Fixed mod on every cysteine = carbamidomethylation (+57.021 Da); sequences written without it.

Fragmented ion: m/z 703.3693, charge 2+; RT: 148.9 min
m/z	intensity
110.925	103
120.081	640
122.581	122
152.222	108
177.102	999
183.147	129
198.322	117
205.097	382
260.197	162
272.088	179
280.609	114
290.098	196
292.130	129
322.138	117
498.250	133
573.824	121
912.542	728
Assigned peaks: 260.197 = y2 +LK, 912.542 = y8, 205.097 = b2 +GF, 292.130 = b3 +S, 177.102 = a2, 272.088 = int(SSD-H2O), 290.098 = int(SSD), 322.138 = int(FSS), 120.081 = imm(F)
Ranked matches:
  GFSSDPEILAELK (confidence 0.70)
Neutral mass: 1404.724 Da

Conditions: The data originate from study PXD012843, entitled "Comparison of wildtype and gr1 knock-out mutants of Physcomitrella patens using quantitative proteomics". The specimen is from Physcomitrium patens. Sample conditions: material: protonema; treatment: low light; mixed genotypes: wild type background (plastid roGFP2 sensor line) and gr1 knockout. Cleaved with trypsin. The instrument in this experiment was Q Exactive; ions were fragmented by HCD.